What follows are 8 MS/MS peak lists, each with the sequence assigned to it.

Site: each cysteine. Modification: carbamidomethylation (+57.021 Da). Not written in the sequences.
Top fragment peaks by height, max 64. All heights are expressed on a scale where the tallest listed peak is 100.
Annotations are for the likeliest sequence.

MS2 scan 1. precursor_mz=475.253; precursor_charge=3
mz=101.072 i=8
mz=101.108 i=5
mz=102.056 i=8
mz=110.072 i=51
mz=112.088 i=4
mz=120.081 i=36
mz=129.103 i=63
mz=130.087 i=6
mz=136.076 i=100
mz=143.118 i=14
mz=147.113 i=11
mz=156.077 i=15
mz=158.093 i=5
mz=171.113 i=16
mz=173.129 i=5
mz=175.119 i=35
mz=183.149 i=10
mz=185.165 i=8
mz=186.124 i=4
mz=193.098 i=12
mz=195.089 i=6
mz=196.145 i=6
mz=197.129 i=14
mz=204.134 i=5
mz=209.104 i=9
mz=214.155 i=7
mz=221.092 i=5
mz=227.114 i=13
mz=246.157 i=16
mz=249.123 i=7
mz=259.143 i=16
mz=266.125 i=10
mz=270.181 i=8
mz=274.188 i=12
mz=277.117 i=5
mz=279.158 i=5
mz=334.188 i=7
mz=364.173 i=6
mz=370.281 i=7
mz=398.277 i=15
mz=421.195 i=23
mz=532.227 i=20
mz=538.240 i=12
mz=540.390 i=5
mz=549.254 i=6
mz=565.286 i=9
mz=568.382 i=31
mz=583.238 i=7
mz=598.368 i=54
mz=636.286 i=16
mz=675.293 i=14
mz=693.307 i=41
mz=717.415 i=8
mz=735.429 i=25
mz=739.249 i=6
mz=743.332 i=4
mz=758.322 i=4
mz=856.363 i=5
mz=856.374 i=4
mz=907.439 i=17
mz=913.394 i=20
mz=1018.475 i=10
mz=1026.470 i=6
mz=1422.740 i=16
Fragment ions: y1 +H (156.077), y2 +A (227.114), y3 +H (364.173), y4 +G (421.195), y5 +Q (549.254), y6 +S (636.286), y7 +G (693.307), y8 +Y (856.374), y9 +G (913.394), y10 +L (1026.470), b4 (398.277), b6 +LG (568.382), y2-H2O (209.104), y5-NH3 (532.227), y7-H2O (675.293), a1 (101.108), a4 (370.281), a6 (540.390), VA-CO internal (143.118), VA internal (171.113), GY-CO internal (193.098), GH internal (195.089), GY internal (221.092), GHA internal (266.125), VAV internal (270.181), Imm-Q (101.072), Imm-H (110.072), Imm-Y (136.076)
Top candidate: KVAVLGYGSQGHAH
Match probability: 0.99
Chemical formula: C63H98N20O18
Explained intensity: 51%
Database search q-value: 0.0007
Precursor neutral mass: 1422.737 Da

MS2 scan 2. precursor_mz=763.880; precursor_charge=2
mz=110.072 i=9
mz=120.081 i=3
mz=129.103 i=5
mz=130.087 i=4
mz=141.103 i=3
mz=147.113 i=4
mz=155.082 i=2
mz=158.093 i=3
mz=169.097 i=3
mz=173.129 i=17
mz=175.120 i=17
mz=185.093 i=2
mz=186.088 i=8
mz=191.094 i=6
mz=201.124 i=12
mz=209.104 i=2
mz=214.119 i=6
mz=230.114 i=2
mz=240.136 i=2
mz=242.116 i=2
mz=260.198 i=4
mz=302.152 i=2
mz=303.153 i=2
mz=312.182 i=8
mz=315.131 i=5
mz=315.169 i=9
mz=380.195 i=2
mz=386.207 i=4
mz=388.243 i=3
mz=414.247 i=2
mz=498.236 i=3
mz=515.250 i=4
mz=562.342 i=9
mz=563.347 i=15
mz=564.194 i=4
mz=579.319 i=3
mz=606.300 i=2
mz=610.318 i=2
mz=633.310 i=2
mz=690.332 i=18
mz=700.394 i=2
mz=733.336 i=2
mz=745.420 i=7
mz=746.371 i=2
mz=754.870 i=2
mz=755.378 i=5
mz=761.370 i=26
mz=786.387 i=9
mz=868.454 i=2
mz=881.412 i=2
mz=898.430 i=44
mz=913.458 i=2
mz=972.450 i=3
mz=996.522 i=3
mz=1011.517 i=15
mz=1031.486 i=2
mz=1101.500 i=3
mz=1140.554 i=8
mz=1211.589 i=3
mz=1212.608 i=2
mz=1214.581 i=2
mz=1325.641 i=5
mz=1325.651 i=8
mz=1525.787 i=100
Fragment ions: y1 +R (175.120), y5 (633.310), y6 +G (690.332), y7 +A (761.370), y8 +H (898.430), y9 +I (1011.517), y10 +E (1140.554), y11 +A (1211.589), y11²⁺ (606.300), y12 +N (1325.641), b2 +TV (201.124), b3 +N (315.169), b4 +A (386.207), b5 +E (515.250), y1-NH3 (158.093), y8-NH3 (881.412), b6-H2O (610.318), a2 (173.129), prec-NH3²⁺ (754.870), NA internal (186.088), HA internal (209.104), VN internal (214.119), NAE internal (315.131), EIH internal (380.195), Imm-H (110.072), prec-NH3²⁺ iso1 (755.378)
Top candidate: TVNAEIHAGGNTWR picked at isotope +1
Match probability: 0.99
Chemical formula: C65H100N22O21
Explained intensity: 49%
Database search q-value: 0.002
Precursor neutral mass: 1525.745 Da (M+1 peak)

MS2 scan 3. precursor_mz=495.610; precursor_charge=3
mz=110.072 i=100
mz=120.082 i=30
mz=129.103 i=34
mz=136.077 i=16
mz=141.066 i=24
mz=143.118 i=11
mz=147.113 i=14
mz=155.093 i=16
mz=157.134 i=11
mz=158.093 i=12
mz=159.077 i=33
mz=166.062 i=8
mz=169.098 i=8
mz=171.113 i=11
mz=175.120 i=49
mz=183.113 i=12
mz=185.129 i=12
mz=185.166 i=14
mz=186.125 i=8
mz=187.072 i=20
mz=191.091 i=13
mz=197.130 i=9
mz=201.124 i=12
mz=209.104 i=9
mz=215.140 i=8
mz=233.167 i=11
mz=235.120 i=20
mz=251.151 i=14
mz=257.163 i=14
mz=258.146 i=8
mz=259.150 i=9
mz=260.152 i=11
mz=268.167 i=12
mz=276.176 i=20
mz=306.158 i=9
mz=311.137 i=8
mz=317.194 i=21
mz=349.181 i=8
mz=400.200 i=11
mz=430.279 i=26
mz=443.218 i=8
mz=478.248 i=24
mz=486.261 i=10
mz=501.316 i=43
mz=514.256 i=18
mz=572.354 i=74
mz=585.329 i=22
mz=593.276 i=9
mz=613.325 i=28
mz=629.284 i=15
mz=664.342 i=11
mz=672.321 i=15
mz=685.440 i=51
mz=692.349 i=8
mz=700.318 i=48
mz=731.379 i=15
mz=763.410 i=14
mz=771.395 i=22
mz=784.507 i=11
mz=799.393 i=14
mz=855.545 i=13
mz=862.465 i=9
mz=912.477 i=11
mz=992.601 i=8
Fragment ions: y1 +R (175.120), y3 +AA (317.194), y4 +L (430.279), y5 +A (501.316), y6 +A (572.354), y7 +L (685.440), y8 +V (784.507), y9 +A (855.545), y10 +H (992.601), b2 +GE (187.072), b6 (629.284), b7 +A (700.318), b8 +V (799.393), b8²⁺ (400.200), b9 +L (912.477), y1-NH3 (158.093), a2 (159.077), a7 (672.321), a8 (771.395), AV-CO internal (143.118), LA-CO internal (157.134), AV internal (171.113), LA internal (185.129), HA internal (209.104), PH internal (235.120), PHA internal (306.158), PHAH internal (443.218), PHAHA internal (514.256), PHAHAV internal (613.325), Imm-H (110.072)
Top candidate: GEPHAHAVLAALAAR picked at isotope +1
Match probability: 0.99
Chemical formula: C65H106N22O18
Explained intensity: 61%
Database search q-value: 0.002
Precursor neutral mass: 1483.808 Da (M+1 peak)

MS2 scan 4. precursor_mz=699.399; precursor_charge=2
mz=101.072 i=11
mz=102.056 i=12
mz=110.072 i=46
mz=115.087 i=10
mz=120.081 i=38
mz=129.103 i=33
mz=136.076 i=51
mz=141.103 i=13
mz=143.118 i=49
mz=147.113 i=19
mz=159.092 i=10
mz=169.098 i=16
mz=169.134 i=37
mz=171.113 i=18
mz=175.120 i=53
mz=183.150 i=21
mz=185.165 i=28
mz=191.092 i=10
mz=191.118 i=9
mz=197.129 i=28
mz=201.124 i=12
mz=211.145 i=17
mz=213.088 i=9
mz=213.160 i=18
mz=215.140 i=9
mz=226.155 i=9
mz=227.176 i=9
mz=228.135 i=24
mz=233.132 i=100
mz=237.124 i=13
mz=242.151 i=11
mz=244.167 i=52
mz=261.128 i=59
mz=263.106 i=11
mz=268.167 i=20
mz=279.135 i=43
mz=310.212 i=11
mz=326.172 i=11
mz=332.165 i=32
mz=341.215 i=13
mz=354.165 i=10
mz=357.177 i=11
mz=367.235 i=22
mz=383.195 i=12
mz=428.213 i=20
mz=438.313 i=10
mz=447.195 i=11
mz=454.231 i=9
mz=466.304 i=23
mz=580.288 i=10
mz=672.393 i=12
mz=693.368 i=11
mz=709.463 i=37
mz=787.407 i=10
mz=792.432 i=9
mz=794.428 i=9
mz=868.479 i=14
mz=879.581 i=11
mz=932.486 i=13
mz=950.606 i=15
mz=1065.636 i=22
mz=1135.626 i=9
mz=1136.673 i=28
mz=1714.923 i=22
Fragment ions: y1 +K (147.113), y2 +P (244.167), y7 (709.463), y10 +AGL (950.606), y11 +D (1065.636), y12 +A (1136.673), b2 +M(ox)L (261.128), b3 +A (332.165), b4 +D (447.195), y1-H2O (129.103), y2-H2O (226.155), b2-CH4SO (197.129), b3-CH4SO (268.167), b4-CH4SO (383.195), b5-CH4SO (454.231), b12-H2O (1135.626), a2 (233.132), AGL internal (242.151), PIV internal (310.212), DAGL internal (357.177), PIVG internal (367.235), PIVGV internal (466.304)
Top candidate: M(ox)LADAGLPIVGVPK picked at isotope +1
Match probability: 0.99
Chemical formula: C63H109N15O18S
Explained intensity: 42%
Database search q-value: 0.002
Precursor neutral mass: 1396.783 Da (M+1 peak)

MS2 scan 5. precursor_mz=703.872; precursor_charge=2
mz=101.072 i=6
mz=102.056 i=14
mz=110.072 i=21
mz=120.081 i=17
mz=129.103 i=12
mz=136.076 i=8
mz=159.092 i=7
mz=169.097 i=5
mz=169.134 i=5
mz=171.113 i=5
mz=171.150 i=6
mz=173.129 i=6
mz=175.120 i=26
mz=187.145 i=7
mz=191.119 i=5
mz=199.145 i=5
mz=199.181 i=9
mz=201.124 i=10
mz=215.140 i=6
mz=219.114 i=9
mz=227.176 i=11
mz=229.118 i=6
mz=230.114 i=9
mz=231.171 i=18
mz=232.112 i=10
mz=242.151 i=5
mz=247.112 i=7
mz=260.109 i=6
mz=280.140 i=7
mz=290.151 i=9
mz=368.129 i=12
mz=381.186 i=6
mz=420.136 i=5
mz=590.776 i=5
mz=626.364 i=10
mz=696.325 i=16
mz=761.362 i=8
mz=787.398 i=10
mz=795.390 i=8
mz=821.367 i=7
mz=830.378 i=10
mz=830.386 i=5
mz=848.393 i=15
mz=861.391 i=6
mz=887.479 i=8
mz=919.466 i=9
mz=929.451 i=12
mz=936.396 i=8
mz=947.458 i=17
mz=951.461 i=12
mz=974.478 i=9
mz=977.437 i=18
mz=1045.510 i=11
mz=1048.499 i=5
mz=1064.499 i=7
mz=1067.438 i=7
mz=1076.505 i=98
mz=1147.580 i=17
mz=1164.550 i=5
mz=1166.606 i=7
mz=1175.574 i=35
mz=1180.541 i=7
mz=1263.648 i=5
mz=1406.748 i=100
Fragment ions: y2 +VI (231.171), b4 (381.186), b8 (761.362), b9 +S (848.393), b10 +V (947.458), b11 +E (1076.505), b12 +V (1175.574), b2-H2O (169.097), b9-H2O (830.378), b10-H2O (929.451), a10 (919.466), a12 (1147.580), Imm-E (102.056), Imm-H (110.072)
Top candidate: VSGHPPGESVEVVI picked at isotope +1
Match probability: 0.90
Chemical formula: C62H100N16O21
Explained intensity: 36%
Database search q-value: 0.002
Precursor neutral mass: 1405.729 Da (M+1 peak)

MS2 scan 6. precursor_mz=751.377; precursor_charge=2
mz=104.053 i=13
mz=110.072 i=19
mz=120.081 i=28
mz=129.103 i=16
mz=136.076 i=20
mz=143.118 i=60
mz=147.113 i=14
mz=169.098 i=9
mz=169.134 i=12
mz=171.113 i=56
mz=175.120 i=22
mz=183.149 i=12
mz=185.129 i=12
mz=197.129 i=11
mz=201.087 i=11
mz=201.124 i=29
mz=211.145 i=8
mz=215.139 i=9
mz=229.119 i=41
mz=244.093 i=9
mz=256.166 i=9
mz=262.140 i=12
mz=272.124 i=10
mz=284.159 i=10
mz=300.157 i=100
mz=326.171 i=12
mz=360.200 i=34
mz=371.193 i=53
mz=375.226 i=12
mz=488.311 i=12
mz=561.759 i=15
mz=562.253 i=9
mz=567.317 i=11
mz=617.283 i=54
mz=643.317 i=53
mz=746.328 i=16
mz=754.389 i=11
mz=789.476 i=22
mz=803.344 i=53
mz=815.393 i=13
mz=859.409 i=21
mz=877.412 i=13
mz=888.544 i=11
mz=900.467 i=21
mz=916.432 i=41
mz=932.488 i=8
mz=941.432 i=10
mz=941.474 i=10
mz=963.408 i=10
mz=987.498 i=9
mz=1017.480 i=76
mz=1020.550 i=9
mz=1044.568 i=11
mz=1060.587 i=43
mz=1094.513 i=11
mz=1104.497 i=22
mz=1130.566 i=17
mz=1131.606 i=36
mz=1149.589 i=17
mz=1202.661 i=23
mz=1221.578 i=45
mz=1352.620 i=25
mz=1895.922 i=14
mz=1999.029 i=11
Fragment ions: y1 +R (175.120), y4 +AGG (360.200), y7 +PAD (643.317), y8 +C (803.344), y9 +L (916.432), y10 +T (1017.480), y11 +L (1130.566), b2 +DL (229.119), b3 +A (300.157), b4 +A (371.193), b6-H2O (567.317), a2 (201.124), DAG internal (244.093), LAA internal (256.166)
Top candidate: DLAALTLCPADAGGR picked at isotope +1
Match probability: 0.99
Chemical formula: C62H105N19O22S
Explained intensity: 38%
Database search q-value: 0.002
Precursor neutral mass: 1500.739 Da (M+1 peak)

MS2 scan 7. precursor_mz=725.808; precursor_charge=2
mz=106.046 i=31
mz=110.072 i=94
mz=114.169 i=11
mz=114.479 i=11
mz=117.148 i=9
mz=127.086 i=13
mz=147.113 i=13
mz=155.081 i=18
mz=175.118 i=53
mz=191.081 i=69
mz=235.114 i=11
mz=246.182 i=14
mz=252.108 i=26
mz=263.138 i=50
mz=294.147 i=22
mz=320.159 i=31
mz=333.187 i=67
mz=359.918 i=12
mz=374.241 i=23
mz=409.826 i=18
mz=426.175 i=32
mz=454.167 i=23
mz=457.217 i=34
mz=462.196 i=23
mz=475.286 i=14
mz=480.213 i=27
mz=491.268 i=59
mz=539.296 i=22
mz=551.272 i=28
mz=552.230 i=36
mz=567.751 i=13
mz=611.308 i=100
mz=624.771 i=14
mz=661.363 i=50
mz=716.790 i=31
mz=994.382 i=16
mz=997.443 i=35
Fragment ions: y2 +PF (263.138), y3 +G (320.159), y4 +H (457.217), y10 (997.443), y11²⁺ +H (567.751), y12²⁺ +N (624.771), b4 (454.167), GHG internal (252.108), Imm-H (110.072)
Top candidate: SDNHSTASHGHGPF
Match probability: 0.90
Chemical formula: C60H83N21O22
Explained intensity: 28%
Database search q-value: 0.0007
Precursor neutral mass: 1449.601 Da

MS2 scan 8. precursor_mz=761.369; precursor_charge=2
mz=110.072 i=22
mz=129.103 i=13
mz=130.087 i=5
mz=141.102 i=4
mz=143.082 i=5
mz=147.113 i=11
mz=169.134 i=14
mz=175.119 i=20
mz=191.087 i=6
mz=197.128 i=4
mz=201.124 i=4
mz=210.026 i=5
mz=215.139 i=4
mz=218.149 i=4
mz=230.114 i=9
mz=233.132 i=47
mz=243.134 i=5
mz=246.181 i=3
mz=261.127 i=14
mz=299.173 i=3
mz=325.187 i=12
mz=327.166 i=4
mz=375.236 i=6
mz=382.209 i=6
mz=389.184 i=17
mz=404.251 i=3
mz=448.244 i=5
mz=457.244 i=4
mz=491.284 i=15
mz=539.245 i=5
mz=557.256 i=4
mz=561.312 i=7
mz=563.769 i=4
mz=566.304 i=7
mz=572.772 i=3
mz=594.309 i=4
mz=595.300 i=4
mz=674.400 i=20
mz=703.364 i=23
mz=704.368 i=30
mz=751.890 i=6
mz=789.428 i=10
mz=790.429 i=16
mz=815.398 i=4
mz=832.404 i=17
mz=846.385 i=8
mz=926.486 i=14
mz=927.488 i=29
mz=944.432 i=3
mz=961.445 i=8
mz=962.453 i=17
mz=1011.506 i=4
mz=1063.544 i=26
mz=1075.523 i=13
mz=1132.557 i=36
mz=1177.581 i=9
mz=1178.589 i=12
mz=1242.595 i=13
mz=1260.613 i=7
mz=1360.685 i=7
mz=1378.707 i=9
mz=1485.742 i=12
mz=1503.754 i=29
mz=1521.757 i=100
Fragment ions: y1 +K (147.113), y4 +GSI (404.251), y5 +S (491.284), y7 +PD (703.364), y8 +E (832.404), y9 +E (961.445), b2 +M(ox)I (261.127), b3 +Q (389.184), y1-H2O (129.103), y1-NH3 (130.087), y12-NH3 (1242.595), b2-CH4SO (197.128), b3-CH4SO (325.187), b4-CH4SO (382.209), a2 (233.132), IQG internal (299.173), PDSGSI internal (557.256), y7 iso1 (704.368), y9 iso1 (962.453)
Top candidate: M(ox)IQGLEEPDSGSIK picked at isotope +2
Match probability: 0.98
Chemical formula: C63H106N16O25S
Explained intensity: 33%
Precursor neutral mass: 1520.723 Da (M+2 peak)

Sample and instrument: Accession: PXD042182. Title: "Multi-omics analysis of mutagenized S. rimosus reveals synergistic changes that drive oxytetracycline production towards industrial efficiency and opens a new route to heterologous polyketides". The specimen is from Streptomyces rimosus subsp. rimosus. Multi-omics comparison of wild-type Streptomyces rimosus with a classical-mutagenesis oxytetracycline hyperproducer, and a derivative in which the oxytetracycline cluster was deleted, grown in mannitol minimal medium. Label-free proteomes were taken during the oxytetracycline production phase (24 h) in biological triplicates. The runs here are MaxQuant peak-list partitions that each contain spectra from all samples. Glass-bead lysis in ammonium bicarbonate, trifluoroethanol, DTT/iodoacetamide, trypsin digestion, SepPak cleanup; nanoLC C18 67 min gradient on Q Exactive Plus, data-dependent top 10 HCD; MaxQuant label-free quantification. The enzyme used for digestion was trypsin. The peak lists were processed by MaxQuant, which moves fragments of known charge to their 1+ m/z.